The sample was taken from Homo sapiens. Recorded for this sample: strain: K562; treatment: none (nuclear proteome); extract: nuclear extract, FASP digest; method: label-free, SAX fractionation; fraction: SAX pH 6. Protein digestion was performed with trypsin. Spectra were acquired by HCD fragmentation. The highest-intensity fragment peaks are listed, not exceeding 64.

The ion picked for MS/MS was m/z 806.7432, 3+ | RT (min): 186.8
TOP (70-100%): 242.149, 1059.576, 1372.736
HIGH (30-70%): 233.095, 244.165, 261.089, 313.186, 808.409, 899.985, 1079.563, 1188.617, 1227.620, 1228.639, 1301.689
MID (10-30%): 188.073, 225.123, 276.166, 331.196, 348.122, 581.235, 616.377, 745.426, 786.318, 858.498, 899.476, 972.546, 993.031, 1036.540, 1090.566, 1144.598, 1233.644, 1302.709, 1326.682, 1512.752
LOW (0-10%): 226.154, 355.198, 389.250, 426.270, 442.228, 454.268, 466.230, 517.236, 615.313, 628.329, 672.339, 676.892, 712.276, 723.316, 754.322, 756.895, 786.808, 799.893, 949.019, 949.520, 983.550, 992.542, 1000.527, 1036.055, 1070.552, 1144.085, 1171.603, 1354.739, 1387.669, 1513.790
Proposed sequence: MESSSVSVVSVVHDTSTELLSPK (high, 99%)
Modified residues: none
Chemical formula: C102H172N26O39S
Error: +3.4 ppm
Intensity explained: 38%
Cleavages seen: 12 of 22
Protein: Zinc finger MYM-type protein 1 (ZMYM1, Q5SVZ6)
Position in protein: 316-338
Protein's organism: Homo sapiens
Neutral mass: 2417.208 Da
Residues the ladder does not order: S7-V9, S10-V11, D14-L20, P22-K23
Fragment matches: 244.165 (y2), 331.196 (y3), 1090.566 (y10), 1227.620 (y11), 1326.682 (y12), 756.895 (y14 2+), 899.476 (y17 2+), 949.019 (y18 2+), 992.542 (y19 2+), 1036.055 (y20 2+), 1079.563 (y21 2+), 1144.085 (y22 2+), 261.089 (b2), 348.122 (b3), 226.154 (y2-H2O), 313.186 (y3-H2O), 426.270 (y4-H2O), 1070.552 (y21-H2O 2+), 233.095 (a2), 899.985 (y17 2+ isotope), 949.520 (y18 2+ isotope)